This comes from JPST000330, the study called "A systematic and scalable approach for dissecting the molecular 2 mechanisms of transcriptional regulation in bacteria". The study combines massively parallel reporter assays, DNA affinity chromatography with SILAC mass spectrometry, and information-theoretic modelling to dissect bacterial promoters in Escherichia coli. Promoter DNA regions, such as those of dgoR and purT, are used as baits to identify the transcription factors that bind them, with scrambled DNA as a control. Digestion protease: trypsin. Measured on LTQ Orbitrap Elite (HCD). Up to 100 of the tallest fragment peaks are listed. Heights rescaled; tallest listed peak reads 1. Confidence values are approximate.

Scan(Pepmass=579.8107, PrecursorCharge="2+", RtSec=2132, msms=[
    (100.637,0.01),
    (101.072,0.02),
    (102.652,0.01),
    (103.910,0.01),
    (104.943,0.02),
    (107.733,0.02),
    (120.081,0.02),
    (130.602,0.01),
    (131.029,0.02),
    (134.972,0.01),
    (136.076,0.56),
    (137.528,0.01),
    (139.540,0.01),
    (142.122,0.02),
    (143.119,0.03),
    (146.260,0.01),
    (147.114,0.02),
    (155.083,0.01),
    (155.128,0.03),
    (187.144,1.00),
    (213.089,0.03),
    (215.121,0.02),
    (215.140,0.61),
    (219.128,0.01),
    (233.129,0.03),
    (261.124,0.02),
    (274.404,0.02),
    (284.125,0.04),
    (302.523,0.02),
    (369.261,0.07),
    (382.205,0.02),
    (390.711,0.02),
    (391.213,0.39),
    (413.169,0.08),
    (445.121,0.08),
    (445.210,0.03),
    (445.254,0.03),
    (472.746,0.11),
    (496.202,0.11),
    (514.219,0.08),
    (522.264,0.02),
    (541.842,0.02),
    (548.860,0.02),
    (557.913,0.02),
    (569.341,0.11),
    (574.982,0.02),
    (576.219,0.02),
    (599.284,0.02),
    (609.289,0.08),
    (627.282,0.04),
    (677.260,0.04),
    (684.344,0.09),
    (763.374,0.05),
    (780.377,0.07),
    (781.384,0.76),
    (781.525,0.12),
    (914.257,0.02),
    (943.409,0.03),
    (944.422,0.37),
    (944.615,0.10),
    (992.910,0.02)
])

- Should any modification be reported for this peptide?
  Yes, record a heavy SILAC label on K10.

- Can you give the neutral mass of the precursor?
  Applying (m/z − 1.00728) × 2 yields 1157.607 Da.

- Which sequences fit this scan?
  TLYPDAETIK(+8) (confidence 0.99)

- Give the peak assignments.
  [(136.076, "immonium Y"), (155.128, "y(1)+"), (187.144, "a(2)+"), (213.089, "internal PD"), (215.140, "b(2)+"), (233.129, "internal YP-CO"), (261.124, "internal YP"), (284.125, "internal PDA"), (369.261, "y(3)+"), (382.205, "y(7)-H2O++"), (391.213, "y(7)++"), (413.169, "internal PDAE"), (472.746, "y(8)++"), (514.219, "internal PDAET"), (569.341, "y(5)+")]

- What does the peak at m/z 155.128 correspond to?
  m/z 155.128 represents y(1)+, namely the last residue (K), charge 1+.

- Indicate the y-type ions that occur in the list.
  y1, y3, y5, y7 and y8.

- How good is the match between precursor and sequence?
  The calculated m/z is 579.8103, so the error is +0.8 ppm.

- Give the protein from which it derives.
  Spermidine/putrescine-binding periplasmic protein (potD, P0AFK9), residues 313 to 322.